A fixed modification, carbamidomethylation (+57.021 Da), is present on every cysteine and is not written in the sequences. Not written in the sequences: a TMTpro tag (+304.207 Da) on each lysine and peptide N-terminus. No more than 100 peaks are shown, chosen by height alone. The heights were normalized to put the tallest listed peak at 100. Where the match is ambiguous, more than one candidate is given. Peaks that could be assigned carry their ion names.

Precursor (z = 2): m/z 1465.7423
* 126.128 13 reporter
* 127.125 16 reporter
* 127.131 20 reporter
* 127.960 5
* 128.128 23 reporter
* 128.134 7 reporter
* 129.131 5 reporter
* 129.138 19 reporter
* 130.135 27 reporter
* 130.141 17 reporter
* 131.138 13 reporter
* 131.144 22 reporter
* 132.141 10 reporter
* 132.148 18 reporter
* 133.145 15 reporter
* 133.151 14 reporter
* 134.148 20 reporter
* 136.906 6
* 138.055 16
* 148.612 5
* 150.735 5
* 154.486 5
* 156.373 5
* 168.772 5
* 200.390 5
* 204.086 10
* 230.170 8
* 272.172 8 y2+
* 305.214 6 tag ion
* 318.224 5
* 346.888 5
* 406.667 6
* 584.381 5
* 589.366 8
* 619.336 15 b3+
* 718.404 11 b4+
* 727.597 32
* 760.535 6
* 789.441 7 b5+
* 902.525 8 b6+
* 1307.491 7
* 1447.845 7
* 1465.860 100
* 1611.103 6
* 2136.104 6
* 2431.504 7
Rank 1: QADVALLEETADEEEPELTASLPR
Confidence in the match: 60%

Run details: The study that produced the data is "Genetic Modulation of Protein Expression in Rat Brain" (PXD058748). Source species: Rattus norvegicus. Sample details: material: whole brain. Peptides were produced with trypsin as the protease. Acquisition details: instrument Orbitrap Fusion, fragmentation HCD.